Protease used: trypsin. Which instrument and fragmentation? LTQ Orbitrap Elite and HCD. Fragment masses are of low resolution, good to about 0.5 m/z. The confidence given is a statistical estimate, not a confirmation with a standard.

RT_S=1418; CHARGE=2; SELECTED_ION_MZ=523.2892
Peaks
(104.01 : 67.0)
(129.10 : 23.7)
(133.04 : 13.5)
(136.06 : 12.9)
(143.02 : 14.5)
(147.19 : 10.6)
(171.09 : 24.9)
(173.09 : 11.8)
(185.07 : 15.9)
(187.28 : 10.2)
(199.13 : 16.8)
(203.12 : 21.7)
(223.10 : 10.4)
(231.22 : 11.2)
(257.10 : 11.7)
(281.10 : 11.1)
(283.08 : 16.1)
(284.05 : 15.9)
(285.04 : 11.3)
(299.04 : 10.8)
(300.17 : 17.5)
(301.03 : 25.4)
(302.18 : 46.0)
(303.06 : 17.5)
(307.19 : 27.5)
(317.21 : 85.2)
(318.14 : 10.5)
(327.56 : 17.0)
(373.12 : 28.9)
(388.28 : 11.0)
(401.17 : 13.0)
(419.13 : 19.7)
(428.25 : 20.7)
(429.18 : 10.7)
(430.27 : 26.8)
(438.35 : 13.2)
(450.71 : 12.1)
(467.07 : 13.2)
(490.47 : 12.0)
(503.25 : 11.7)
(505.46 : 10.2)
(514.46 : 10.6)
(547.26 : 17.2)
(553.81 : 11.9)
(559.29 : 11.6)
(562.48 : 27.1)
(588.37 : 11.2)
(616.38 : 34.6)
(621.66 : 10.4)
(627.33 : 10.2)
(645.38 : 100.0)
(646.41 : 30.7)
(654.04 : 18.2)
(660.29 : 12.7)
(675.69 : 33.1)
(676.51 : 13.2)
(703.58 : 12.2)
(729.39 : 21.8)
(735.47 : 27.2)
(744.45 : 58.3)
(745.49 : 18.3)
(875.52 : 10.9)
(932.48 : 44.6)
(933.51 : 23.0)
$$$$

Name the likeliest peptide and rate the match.
LGMVSKLPSN (confidence 99%)

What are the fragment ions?
133.04 [y(1) +N], 317.21 [y(3) +PS], 430.27 [y(4) +L], 645.38 [y(6) +SK], 744.45 [y(7) +V], 875.52 [y(8) +M], 438.35 [y(8)++], 932.48 [y(9) +G], 171.09 [b(2) +LG], 302.18 [b(3) +M], 401.17 [b(4) +V], 616.38 [b(6) +SK], 729.39 [b(7) +L], 203.12 [y(2)-NH3], 300.17 [y(3)-NH3], 627.33 [y(6)-H2O], 514.46 [prec-H2O++], 104.01 [M immonium], 646.41 [y(6) isotope], 745.49 [y(7) isotope], 933.51 [y(9) isotope]

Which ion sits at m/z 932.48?
The ion at m/z 932.48 is y(9), corresponding to the last 9 residues (GMVSKLPSN), charge 1+.